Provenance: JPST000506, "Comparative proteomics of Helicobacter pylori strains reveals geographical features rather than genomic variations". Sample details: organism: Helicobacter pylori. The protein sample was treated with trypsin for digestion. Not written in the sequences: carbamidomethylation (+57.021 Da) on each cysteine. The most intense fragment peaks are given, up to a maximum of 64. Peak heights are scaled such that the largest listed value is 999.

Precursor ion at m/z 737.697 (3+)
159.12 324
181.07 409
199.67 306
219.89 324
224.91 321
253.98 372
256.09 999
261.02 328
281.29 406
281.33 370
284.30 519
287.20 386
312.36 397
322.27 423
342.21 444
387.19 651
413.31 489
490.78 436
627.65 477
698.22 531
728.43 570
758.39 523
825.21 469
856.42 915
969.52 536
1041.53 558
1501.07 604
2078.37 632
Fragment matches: 256.09 is b3-H2O+ | 387.19 is b4+ | 856.42 is y8+
Candidate sequences:
  DSALIGQFGVGFYSAFM[Oxidation]VASK [60%]
Measured neutral mass: 2210.069 Da